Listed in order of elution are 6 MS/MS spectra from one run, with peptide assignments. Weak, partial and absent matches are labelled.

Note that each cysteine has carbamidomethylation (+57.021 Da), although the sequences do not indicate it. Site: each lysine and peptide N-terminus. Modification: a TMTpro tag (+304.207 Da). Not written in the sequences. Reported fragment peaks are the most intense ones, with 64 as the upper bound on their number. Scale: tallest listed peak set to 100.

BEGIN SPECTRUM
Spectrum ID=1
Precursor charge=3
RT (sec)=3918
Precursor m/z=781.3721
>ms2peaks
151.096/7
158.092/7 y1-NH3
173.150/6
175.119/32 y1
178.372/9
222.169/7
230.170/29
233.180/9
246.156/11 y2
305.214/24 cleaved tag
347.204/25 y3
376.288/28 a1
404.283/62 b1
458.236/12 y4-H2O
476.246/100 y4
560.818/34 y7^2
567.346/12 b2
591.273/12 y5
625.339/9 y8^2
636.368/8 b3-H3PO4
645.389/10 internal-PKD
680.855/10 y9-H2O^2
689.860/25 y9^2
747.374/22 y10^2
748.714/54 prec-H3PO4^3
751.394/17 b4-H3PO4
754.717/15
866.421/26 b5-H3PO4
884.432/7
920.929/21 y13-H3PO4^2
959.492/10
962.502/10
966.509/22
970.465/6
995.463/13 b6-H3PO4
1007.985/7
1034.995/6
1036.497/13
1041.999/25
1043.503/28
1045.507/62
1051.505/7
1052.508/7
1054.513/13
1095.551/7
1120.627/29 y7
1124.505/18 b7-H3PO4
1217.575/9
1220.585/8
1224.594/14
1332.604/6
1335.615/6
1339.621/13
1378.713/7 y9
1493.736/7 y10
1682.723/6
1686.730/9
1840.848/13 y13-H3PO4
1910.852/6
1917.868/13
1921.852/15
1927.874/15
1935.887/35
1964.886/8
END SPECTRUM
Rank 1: VYS[Phospho]DDEEPKDETAR [0.99]

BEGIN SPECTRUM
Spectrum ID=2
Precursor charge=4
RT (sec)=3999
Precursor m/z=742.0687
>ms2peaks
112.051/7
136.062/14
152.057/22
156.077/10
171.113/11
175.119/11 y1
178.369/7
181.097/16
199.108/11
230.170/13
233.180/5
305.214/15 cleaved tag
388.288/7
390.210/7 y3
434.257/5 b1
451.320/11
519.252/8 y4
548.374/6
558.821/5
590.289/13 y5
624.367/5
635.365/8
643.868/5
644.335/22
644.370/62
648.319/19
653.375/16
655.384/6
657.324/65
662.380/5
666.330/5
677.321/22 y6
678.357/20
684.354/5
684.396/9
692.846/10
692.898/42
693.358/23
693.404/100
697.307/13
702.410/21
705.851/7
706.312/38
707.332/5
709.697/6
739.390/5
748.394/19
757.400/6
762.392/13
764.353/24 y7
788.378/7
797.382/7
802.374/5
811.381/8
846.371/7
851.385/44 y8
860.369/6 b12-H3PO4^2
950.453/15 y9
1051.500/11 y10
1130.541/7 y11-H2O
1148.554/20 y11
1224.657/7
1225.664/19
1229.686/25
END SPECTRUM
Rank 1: EQGT[Phospho]ESRSS[Phospho]T[Phospho]PLPTVSSSAENTR [0.20]; else EQGT[Phospho]ESRS[Phospho]ST[Phospho]PLPTVSSSAENTR [0.15]; else EQGT[Phospho]ES[Phospho]RSST[Phospho]PLPTVSSSAENTR [0.15]; else EQGT[Phospho]ESRS[Phospho]S[Phospho]TPLPTVSSSAENTR [0.10]
These differ only in where the modification sits.

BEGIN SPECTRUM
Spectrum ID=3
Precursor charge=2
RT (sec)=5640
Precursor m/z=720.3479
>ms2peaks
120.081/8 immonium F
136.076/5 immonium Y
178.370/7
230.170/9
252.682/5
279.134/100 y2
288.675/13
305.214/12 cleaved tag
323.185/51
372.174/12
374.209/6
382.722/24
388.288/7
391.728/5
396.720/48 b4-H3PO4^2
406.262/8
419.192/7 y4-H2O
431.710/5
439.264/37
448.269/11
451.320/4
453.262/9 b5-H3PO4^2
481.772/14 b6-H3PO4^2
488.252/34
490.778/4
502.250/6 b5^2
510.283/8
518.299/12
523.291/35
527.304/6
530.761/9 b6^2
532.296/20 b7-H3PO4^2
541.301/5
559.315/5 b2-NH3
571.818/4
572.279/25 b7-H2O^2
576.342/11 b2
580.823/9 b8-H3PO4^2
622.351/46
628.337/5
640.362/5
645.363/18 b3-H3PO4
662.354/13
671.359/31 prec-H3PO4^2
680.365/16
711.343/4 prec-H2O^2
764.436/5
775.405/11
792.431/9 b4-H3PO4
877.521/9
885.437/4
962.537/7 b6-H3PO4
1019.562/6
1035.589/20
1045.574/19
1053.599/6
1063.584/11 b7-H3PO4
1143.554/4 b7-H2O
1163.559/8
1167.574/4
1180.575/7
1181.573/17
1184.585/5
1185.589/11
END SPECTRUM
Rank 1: RDS[Phospho]FIGTPY [0.99]

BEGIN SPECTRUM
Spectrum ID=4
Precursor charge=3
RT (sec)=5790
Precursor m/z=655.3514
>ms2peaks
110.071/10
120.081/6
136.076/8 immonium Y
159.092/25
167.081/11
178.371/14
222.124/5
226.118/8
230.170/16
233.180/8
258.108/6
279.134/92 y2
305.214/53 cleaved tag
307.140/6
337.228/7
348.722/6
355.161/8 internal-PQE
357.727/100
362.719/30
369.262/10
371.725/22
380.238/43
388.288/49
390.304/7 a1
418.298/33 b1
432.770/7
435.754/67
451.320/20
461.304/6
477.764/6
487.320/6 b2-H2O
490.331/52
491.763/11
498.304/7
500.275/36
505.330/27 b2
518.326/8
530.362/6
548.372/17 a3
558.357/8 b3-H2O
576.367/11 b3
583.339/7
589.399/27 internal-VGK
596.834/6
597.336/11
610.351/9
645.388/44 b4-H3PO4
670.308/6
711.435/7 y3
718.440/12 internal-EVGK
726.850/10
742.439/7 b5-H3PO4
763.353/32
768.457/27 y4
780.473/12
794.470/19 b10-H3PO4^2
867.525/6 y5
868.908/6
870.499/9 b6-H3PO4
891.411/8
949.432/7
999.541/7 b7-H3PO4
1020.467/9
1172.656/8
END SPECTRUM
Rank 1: LSAS[Phospho]PQEVGKPY [0.99]

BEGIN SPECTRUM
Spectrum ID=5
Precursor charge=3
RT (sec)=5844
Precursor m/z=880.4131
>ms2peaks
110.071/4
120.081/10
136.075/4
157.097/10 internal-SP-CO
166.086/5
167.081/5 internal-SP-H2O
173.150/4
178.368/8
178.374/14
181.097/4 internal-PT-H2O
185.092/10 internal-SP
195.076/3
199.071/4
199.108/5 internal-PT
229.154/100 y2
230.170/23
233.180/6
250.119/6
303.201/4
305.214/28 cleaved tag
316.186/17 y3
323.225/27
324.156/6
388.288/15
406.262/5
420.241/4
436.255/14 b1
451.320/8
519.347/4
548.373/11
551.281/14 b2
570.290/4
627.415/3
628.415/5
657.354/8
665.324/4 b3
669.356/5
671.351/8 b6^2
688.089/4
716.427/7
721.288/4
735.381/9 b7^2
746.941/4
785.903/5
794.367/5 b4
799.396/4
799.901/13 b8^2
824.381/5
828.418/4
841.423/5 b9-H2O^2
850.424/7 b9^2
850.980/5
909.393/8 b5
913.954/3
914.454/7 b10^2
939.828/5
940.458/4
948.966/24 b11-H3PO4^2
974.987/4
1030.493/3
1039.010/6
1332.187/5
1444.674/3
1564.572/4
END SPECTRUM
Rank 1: MDNEDKQETQS[Phospho]PTMSPL [0.95]

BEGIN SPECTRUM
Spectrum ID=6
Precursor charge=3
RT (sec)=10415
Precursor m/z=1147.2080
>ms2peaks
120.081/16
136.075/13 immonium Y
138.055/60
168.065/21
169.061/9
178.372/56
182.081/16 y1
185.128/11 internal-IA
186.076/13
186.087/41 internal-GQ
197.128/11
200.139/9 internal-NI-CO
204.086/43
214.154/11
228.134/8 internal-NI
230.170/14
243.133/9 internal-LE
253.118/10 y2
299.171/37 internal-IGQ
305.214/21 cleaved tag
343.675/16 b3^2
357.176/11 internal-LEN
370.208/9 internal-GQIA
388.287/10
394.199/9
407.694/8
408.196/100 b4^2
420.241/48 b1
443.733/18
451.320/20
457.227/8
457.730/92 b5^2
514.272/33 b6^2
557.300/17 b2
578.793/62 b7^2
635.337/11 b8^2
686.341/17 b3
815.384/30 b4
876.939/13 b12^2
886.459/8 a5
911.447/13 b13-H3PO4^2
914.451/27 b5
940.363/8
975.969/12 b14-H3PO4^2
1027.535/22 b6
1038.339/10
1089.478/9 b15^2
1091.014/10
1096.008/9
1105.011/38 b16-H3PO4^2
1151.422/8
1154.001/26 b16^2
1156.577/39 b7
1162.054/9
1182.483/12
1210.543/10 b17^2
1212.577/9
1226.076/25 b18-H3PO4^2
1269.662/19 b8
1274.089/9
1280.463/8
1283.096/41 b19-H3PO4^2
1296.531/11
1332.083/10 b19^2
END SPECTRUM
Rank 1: DHEEVLEIPDRDS[Phospho]EEELENIIGQIAY [0.99]

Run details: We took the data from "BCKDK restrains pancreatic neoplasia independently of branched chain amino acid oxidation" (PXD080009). Sample: Mus musculus. Pancreas ground under liquid nitrogen, lysed with SDC, S-trap tryptic digestion, TMTpro 16-plex labelling, Fe-NTA phosphopeptide enrichment, nanoLC Orbitrap Fusion Lumos with FAIMS, DDA hrMS2. Sample conditions: material: pancreas tissue; extract: phosphopeptide enrichment (Fe-NTA). Protease used: trypsin. Mass spectrometer: Orbitrap Fusion Lumos. Fragmentation method: HCD.